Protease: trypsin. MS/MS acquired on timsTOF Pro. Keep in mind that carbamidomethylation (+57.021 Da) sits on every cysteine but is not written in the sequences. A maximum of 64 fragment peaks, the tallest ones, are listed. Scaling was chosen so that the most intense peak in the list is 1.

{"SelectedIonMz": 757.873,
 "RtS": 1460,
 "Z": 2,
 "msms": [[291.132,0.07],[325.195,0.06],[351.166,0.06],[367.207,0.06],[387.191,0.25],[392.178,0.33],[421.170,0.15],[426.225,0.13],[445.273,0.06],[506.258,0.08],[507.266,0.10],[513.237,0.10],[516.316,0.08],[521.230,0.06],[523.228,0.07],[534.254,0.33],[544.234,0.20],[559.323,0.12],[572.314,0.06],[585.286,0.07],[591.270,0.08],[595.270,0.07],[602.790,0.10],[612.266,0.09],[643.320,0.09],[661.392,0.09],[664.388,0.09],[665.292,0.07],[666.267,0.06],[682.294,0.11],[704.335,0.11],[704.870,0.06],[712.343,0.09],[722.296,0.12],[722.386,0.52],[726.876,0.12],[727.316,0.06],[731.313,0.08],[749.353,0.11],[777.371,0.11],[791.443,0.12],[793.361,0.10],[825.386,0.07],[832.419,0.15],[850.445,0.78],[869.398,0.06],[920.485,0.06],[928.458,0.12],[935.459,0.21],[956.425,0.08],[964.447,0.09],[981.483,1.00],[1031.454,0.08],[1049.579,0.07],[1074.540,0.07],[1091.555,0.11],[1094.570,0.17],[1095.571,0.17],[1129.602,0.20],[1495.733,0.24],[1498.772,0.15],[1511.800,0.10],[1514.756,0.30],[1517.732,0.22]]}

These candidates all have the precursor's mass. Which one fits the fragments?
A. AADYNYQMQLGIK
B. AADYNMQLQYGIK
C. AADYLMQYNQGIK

C. Per candidate, the matched b and y ions number 2 for A, 3 for B and 11 for C.

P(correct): 99%
What each peak is:
m/z 421.170: b4
m/z 445.273: y4
m/z 534.254: b5
m/z 559.323: y5
m/z 665.292: b6
m/z 722.386: y6
m/z 749.353: precursor-NH3++
m/z 793.361: b7
m/z 850.445: y7
m/z 956.425: b8
m/z 964.447: y8-NH3
m/z 981.483: y8
m/z 1094.570: y9
m/z 1095.571: y9 isotope